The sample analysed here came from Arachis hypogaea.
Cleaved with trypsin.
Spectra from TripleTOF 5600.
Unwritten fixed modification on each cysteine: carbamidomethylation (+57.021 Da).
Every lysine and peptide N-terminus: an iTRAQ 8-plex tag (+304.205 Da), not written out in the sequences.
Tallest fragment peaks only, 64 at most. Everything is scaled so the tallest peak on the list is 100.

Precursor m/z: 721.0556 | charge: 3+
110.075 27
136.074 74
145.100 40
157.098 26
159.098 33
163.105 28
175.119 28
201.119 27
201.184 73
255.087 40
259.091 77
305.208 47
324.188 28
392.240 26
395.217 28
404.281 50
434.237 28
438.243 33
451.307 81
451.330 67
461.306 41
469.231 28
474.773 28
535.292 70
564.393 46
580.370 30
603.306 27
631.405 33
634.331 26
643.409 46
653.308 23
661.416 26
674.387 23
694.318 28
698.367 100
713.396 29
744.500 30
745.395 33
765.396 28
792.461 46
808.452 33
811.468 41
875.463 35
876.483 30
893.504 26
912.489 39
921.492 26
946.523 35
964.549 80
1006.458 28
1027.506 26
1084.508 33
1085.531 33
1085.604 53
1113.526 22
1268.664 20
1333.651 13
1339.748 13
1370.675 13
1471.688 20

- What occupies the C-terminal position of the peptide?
  It is arginine (R).

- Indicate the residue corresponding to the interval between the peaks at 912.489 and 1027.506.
  The gap comes to 115.017. The residue that fits is aspartate (D), residue mass 115.027.

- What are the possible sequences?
  VGVTMTAIGDTIYVFGGR
ID confidence: high

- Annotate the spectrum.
  * 136.07 = imm(Y)
* 175.12 = y1
* 404.28 = b1
* 461.31 = b2
* 535.29 = y5
* 643.41 = b4-H2O
* 661.42 = b4
* 698.37 = y6
* 792.46 = b5
* 893.50 = b6
* 912.49 = y8
* 946.52 = b7-H2O
* 964.55 = b7
* 1027.51 = y9
* 1268.66 = y12

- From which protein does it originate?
  Nitrile-specifier protein (Ahy_B04g068970, A0A444ZBG5), residues 74 to 91.